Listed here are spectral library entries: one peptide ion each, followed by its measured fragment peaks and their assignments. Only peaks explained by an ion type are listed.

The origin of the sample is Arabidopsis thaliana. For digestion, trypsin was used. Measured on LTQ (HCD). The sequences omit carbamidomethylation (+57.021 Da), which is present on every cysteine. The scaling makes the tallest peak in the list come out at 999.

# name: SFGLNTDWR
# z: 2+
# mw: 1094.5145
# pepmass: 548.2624
mz & int & ion \\
120.081 & 425 & F immonium \\
143.118 & 121 & internal GL-CO \\
158.092 & 62 & y1-NH3+ \\
171.112 & 63 & internal GL \\
175.119 & 410 & y1+ \\
200.139 & 92 & internal LN-CO \\
207.113 & 999 & a2+ \\
228.135 & 73 & internal LN \\
235.107 & 201 & b2+ \\
292.129 & 238 & b3+ \\
361.197 & 426 & y2+ \\
691.313 & 194 & y5+ \\
861.420 & 392 & y7+ \\
END
Match probability: 0.99

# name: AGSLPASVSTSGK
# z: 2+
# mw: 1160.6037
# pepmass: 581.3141
mz & int & ion \\
129.066 & 84 & b2+ \\
129.102 & 242 & y1-H2O+ \\
130.086 & 75 & y1-NH3+ \\
147.113 & 182 & y1+ \\
186.123 & 95 & y2-H2O+ \\
198.087 & 221 & b3-H2O+ \\
204.134 & 511 & y2+ \\
216.098 & 472 & b3+ \\
311.171 & 184 & b4-H2O+ \\
417.221 & 457 & y9++ \\
479.246 & 125 & y5+ \\
665.345 & 149 & y7+ \\
736.381 & 117 & y8+ \\
833.435 & 999 & y9+ \\
END
Match probability: 0.90

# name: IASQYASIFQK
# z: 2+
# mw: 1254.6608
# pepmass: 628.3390
mz & int & ion \\
101.071 & 360 & Q immonium \\
120.081 & 999 & F immonium \\
129.102 & 423 & y1-H2O+ \\
130.086 & 257 & y1-NH3+ \\
136.075 & 641 & Y immonium \\
147.112 & 493 & y1+ \\
157.133 & 744 & a2+ \\
185.128 & 834 & b2+ \\
244.165 & 220 & a3+ \\
422.240 & 404 & y3+ \\
622.361 & 260 & y5+ \\
693.394 & 430 & y6+ \\
856.454 & 561 & y7+ \\
1071.546 & 332 & y9+ \\
END
Match probability: 0.99